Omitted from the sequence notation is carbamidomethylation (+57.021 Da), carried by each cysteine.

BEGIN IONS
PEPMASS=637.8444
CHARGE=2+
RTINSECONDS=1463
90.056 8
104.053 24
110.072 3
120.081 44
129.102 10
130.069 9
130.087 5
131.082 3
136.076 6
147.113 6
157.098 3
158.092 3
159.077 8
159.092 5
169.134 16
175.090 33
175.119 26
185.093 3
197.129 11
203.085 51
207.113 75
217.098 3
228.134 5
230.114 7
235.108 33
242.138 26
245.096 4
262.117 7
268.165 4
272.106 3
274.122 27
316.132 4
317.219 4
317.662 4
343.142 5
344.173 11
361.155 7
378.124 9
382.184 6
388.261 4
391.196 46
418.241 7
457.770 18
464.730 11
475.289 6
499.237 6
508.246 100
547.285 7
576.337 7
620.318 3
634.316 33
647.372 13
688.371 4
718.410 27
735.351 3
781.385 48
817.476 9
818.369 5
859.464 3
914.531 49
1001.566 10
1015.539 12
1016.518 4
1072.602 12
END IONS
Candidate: MAASPVAATSAGLK
Assignment confidence: 99%
Elemental formula: C54H95N15O18S; Precursor mass error: +3.3 ppm; Matched intensity: 35%; Measured neutral mass: 1273.674 Da; Order taken from the database: M1-A2, S10-A11, G12-L13
Fragment annotation:
imm(M) 104.053
y1-H2O 129.102
y1-NH3 130.087
y1 147.113
a2 175.090
b2 203.085
int AAS 230.114
int PVA 268.165
b3 274.122
y3 317.219
b4-H2O 343.142
b4 361.155
y10²⁺ 457.770
y5 475.289
y6 576.337
y7 647.372
y8 718.410
y9 817.476
y10 914.531
y11 1001.566
y12 1072.602

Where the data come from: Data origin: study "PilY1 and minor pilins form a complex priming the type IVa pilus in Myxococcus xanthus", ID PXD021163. This one is from Myxococcus xanthus DK 1622. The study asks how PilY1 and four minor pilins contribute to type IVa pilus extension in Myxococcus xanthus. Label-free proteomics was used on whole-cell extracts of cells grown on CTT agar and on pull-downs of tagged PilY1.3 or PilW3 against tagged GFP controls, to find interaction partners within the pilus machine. Sample conditions: strain: DK1622 derivative. Enzymatic digestion was performed using trypsin. Acquisition was done on Q Exactive.